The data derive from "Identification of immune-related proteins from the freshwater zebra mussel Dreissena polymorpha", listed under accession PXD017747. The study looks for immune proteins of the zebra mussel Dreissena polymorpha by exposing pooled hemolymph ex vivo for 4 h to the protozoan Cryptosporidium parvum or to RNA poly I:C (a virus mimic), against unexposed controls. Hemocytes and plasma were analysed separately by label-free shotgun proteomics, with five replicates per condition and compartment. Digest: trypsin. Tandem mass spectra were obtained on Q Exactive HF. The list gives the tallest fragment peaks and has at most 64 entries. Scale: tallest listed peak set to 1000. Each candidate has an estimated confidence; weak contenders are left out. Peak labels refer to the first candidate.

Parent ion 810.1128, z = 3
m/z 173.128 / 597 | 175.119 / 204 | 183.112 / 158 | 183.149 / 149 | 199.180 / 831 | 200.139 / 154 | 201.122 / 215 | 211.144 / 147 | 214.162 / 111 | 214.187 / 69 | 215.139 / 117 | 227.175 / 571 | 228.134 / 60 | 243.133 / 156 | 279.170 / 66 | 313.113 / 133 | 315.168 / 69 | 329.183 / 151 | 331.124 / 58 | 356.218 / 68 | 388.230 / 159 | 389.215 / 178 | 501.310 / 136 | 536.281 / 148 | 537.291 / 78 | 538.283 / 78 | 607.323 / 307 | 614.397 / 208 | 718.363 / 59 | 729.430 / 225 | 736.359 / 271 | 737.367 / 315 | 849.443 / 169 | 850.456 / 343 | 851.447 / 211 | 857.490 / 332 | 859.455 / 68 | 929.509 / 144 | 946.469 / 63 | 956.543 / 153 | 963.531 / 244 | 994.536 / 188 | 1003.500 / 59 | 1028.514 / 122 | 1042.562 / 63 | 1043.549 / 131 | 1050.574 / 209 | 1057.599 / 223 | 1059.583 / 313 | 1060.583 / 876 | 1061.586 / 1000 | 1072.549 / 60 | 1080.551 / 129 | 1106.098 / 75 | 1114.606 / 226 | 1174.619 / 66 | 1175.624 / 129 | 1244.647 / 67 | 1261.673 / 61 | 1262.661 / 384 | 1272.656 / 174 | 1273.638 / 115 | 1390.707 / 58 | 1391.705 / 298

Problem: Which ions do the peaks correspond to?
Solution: y1 +R = 175.119 | y4 +GGV = 388.230 | y5 +L = 501.310 | y6 +I = 614.397 | y7 +D = 729.430 | y8 +Q = 857.490 | y9 +V = 956.543 | y10 +T = 1057.599 | y17^2 = 929.509 | y19^2 +IE = 1050.574 | y20^2 +Q = 1114.606 | b2 +TV = 201.122 | b3 +Q = 329.183 | b11 = 1272.656 | b15^2 = 850.456 | y20-17^2 = 1106.098 | b2-18 = 183.112 | a2 = 173.128 | int. LGG = 228.134

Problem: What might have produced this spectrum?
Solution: TVQIEYRGPVEVTVQDILGGVR
Est. probability: 99%

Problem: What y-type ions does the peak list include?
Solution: y1, y4, y5, y6, y7, y8, y9, y10, y17, y19 and y20.